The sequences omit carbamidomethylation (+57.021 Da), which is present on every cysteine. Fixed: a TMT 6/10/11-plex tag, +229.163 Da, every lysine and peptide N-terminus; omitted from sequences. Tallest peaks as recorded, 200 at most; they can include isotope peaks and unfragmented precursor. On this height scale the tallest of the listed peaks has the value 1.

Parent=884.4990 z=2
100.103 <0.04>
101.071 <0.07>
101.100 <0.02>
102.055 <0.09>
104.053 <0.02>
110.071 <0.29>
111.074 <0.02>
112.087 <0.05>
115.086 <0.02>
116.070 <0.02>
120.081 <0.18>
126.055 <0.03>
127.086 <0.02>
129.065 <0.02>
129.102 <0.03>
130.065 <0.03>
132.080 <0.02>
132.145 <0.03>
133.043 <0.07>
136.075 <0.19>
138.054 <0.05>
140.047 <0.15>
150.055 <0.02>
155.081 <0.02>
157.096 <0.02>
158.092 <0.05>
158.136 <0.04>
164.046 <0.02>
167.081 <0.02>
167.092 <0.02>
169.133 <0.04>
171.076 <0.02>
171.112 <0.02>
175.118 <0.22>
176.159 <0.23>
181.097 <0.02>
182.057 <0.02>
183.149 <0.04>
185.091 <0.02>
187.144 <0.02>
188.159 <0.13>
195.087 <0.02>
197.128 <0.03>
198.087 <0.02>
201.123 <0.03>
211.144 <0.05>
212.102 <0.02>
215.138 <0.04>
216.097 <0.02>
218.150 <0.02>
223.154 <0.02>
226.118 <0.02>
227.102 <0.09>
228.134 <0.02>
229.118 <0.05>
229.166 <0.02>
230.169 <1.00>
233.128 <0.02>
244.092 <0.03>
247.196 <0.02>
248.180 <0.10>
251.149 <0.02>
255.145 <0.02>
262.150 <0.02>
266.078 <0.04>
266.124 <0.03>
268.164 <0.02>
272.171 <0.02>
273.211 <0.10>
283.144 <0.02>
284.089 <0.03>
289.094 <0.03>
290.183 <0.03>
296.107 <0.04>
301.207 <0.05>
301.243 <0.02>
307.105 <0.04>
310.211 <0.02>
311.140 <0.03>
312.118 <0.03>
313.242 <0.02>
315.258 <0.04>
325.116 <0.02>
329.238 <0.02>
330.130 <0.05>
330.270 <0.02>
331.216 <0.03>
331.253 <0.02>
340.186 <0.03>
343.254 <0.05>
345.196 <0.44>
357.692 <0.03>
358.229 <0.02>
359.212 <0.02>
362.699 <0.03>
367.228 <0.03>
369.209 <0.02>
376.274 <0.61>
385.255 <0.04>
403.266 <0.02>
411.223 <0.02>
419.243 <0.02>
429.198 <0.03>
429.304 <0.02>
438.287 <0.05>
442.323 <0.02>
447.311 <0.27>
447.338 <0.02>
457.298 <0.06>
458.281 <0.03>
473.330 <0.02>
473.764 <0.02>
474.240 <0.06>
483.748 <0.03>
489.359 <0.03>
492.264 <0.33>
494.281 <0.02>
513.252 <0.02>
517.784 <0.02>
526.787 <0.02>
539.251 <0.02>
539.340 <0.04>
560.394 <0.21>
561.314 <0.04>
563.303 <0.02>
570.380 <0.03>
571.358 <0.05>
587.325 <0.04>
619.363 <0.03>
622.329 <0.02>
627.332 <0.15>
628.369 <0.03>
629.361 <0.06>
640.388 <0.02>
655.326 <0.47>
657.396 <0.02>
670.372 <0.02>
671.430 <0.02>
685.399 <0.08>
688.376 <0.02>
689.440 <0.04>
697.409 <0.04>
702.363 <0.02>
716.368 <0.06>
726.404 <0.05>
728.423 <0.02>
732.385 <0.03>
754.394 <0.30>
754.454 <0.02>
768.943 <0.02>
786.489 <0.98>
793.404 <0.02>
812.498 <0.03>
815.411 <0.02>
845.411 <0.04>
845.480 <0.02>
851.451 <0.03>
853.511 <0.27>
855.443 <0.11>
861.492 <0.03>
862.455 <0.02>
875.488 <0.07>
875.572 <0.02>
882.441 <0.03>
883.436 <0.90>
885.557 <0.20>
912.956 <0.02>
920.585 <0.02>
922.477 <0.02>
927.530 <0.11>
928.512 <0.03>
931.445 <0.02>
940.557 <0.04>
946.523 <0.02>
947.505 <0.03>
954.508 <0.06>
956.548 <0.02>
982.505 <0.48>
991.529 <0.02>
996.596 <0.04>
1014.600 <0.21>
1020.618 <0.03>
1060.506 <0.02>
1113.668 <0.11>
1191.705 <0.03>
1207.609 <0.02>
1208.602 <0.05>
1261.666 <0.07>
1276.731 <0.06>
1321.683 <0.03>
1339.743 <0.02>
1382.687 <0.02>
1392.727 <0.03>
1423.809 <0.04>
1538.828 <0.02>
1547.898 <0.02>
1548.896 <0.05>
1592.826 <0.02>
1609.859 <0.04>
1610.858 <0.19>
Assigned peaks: 102.055 [Imm-E], 120.081 [Imm-F], 136.075 [Imm-Y], 169.133 [internal-VP-28], 197.128 [internal-VP], 201.123 [internal-VE-28], 227.102 [internal-PE], 229.118 [internal-VE], 230.169 [cleaved tag], 283.144 [internal-FY-28], 311.140 [internal-FY], 340.186 [internal-PEL], 345.196 [b1], 376.274 [y1], 411.223 [internal-PELA], 447.311 [y2], 492.264 [b2], 539.251 [internal-FYVE], 560.394 [y3], 627.332 [a3], 655.326 [b3], 671.430 [y4-18], 689.440 [y4], 726.404 [a4], 754.394 [b4], 786.489 [y5], 875.488 [precursor-18(2+)], 954.508 [a6], 982.505 [b6], 996.596 [y7-18], 1014.600 [y7], 1113.668 [y8], 1208.602 [b8], 1276.731 [y9], 1321.683 [b9], 1392.727 [b10], 1423.809 [y10]
Top hit: DFYVEVPELAK
Match confidence: secure, 99%
Other contenders: nothing close
Mods: only the fixed ones
Calculated mass: 1766.9860 Da
Mass error: -1.5 ppm
Explained intensity: 49%
Protein match: Probable ATP-dependent RNA helicase DDX46 (NEMVEDRAFT_v1g164776, A7S034)

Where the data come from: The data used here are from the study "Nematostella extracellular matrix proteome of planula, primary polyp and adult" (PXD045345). The analysed material came from Nematostella vectensis. Proteolytic enzyme: trypsin. The instrument used was Q Exactive.